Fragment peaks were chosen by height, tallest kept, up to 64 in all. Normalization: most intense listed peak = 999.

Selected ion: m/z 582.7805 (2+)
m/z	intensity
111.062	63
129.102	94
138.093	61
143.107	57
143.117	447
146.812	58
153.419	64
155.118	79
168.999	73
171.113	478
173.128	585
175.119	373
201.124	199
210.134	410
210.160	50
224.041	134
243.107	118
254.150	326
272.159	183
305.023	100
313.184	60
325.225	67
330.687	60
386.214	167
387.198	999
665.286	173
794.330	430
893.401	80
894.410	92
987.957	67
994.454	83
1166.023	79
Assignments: 175.12 [y1 +R], 387.20 [y3 +PN(+0.98)], 665.29 [y5 +YD], 794.33 [y6 +E], 893.40 [y7 +V], 994.45 [y8 +T], 171.11 [b2 +VA], 272.16 [b3 +T], 254.15 [b3-H2O], 143.12 [a2], 173.13 [TV-CO internal], 201.12 [TV internal]
Hits: {"VATVEYDPN(+0.98)R": "confident, 98%"}
Molecular formula: C50H77N13O19
Calculated monoisotopic mass: 1163.5459 Da
Error: +0.5 ppm
Matched intensity: 69%
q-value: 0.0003
From protein: Large ribosomal subunit protein uL2 (rplB, P42919)
Species: Bacillus subtilis
Order not shown by the fragments: V1-A2, Y6-D7, P8-N9

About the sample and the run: Source organism: Bacillus subtilis subsp. subtilis str. 168. Sample conditions: strain: 168. Digestion protease: trypsin. Tandem mass spectra were obtained on Q Exactive.